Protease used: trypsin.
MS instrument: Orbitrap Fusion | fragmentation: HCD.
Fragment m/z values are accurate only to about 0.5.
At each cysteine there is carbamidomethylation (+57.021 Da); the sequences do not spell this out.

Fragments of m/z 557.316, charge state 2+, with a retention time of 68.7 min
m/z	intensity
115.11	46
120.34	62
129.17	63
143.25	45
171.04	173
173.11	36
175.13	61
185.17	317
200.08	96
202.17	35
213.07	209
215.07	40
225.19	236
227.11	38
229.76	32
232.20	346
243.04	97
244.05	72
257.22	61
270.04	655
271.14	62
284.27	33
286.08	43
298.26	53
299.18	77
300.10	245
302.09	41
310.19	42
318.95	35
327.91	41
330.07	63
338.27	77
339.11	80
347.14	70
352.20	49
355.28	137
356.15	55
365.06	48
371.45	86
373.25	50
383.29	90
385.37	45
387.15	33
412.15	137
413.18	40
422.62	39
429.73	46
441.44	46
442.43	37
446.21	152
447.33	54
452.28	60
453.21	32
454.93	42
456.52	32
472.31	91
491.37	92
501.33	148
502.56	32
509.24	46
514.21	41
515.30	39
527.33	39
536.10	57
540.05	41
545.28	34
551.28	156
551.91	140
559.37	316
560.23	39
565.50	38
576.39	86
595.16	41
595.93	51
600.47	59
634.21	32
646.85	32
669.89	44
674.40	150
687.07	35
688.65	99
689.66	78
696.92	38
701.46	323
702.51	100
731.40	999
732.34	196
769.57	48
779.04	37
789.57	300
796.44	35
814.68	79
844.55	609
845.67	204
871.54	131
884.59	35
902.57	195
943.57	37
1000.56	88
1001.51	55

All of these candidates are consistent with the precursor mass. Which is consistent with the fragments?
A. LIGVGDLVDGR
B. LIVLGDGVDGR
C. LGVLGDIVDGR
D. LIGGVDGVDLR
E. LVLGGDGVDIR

Answer: C
Matched b and y ions per candidate: 11 for A, 7 for B, 15 for C, 8 for D and 8 for E.

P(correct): 99%
Assignments: 143.25 is a2+, 171.04 is b2+, 175.13 is y1+, 232.20 is y2+, 270.04 is b3+, 347.14 is y3+, 355.28 is a4+, 383.29 is b4+, 446.21 is y4+, 447.33 is y4+ isotope, 472.31 is y9++, 527.33 is a6+, 559.37 is y5+, 560.23 is y5+ isotope, 674.40 is y6+, 731.40 is y7+, 732.34 is y7+ isotope, 844.55 is y8+, 845.67 is y8+ isotope, 943.57 is y9+, 1000.56 is y10+, 1001.51 is y10+ isotope